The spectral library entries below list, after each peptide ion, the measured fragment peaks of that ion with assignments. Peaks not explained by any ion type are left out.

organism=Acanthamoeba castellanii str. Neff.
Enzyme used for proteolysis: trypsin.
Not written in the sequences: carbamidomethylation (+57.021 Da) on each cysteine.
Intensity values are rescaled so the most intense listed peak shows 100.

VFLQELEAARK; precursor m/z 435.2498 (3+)
816.456=100% (y7)
120.081=74% (F immonium)
944.514=59% (y8)
219.149=57% (a2)
574.330=51% (y5)
1057.595=51% (y9)
926.500=50% (y8-H2O)
927.489=48% (y8-NH3)
687.414=42% (y6)
1204.665=37% (y10)
445.288=32% (y4)
233.164=24% (FL-CO internal)
242.150=24% (LQ internal)
247.144=21% (b2)
371.191=12% (LQE internal)
129.102=10% (y1-H2O)
101.071=9% (Q immonium)
556.319=9% (y5-H2O)
258.108=9% (QE internal)
374.251=8% (y3)
261.159=8% (FL internal)
798.441=8% (y7-H2O)
102.055=7% (E immonium)
147.113=7% (y1)
389.217=5% (FLQ internal)
518.260=5% (FLQE internal)
799.424=5% (y7-NH3)
130.086=4% (y1-NH3)
617.327=3% (b5)
344.211=3% (y6++)
303.214=2% (y2)
Reliability: confident

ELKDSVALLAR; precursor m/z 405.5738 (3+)
359.240=100% (y3)
472.324=80% (y4)
543.362=79% (y5)
246.156=37% (y2)
175.119=36% (y1)
555.277=28% (b5-H2O)
468.246=21% (b4-H2O)
157.134=20% (AL-CO internal)
654.344=16% (b6-H2O)
185.129=14% (AL internal)
229.130=12% (y2-NH3)
743.392=11% (b7)
573.289=11% (b5)
672.351=10% (b6)
199.180=9% (LL-CO internal)
158.093=8% (y1-NH3)
342.214=8% (y3-NH3)
227.175=5% (LL internal)
353.218=5% (b3-H2O)
215.140=4% (a2)
244.129=4% (KD internal)
486.255=4% (b4)
112.087=3% (R-NH3 immonium)
331.162=2% (KDS internal)
430.228=2% (KDSV internal)
298.212=2% (ALL internal)
313.151=2% (KDS-H2O internal)
Reliability: confident

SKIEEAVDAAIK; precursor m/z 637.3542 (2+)
129.102=100% (y1-H2O)
1058.573=89% (y10)
945.489=88% (y9)
216.134=61% (b2)
816.445=30% (y8)
329.218=26% (b3)
687.403=25% (y7)
147.113=19% (y1)
402.272=18% (y4)
1014.512=17% (b10)
311.207=15% (b3-H2O)
517.298=12% (y5)
260.196=11% (y2)
1186.668=11% (y11)
616.364=11% (y6)
927.478=9% (y9-H2O)
130.086=8% (y1-NH3)
872.436=7% (b8)
171.113=7% (AV internal)
331.233=7% (y3)
458.263=6% (b4)
587.305=4% (b5)
Reliability: confident

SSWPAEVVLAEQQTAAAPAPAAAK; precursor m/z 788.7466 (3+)
625.367=100% (y7)
159.092=59% (W immonium)
767.443=49% (y9)
696.405=39% (y8)
457.277=39% (y5)
939.526=34% (y11)
838.484=29% (y10)
343.140=18% (b3-H2O)
298.141=18% (PAE internal)
397.209=17% (PAEV internal)
496.278=12% (PAEVV internal)
609.360=11% (PAEVVL internal)
129.102=10% (y1-H2O)
169.097=9% (PA internal)
757.349=8% (b7)
101.072=8% (Q immonium)
257.125=8% (QQ internal)
311.172=7% (AAAP internal)
408.225=6% (PAPAA internal)
201.087=6% (AE internal)
856.415=6% (b8)
240.135=6% (AAP internal)
479.264=5% (PAPAAA internal)
739.340=5% (b7-H2O)
102.055=5% (E immonium)
201.123=4% (y2-NH3)
361.150=4% (b3)
337.187=4% (APAP internal)
218.150=4% (y2)
528.312=4% (y6)
141.102=4% (PA-CO internal)
289.187=4% (y3)
147.113=4% (y1)
173.092=4% (TA internal)
329.145=4% (AEQ internal)
1022.522=3% (b10-H2O)
Reliability: confident

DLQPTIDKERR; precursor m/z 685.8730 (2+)
1370.738=100% (prec)
1255.710=17% (y10)
1014.571=15% (y8)
677.362=5% (prec-NH3++)
588.357=5% (y4)
175.119=4% (y1)
101.071=4% (Q immonium)
997.535=4% (y8-NH3)
427.219=3% (PTID internal)
201.123=2% (a2)
229.118=2% (b2)
331.221=2% (y2)
1142.626=2% (y9)
563.310=2% (y9-NH3++)
357.179=1% (b3)
Reliability: confident